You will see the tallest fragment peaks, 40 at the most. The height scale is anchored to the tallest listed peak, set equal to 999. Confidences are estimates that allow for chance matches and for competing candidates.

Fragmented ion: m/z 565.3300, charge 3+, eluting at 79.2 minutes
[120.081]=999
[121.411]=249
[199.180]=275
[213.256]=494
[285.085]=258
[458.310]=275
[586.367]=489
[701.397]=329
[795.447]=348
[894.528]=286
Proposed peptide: IIERPWVVDGAIVAR (probable)
Molecular formula: C78H128N22O20; Calculated monoisotopic mass: 1692.9675 Da; Cleavages seen: 5 of 14; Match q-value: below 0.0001; Precursor neutral mass: 1692.968 Da; Residues the ladder does not order: I1-W6, G10-A11, I12-R15
Marked peaks: [(458.310, "y4"), (586.367, "y6"), (701.397, "y7"), (795.447, "b6"), (894.528, "b7"), (199.180, "a2")]

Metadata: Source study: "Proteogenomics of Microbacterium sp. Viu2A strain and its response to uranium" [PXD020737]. The origin of the sample is Microbacterium sp. Sample details: strain: Viu2A. Protease used: trypsin. Acquisition was done on Q Exactive HF.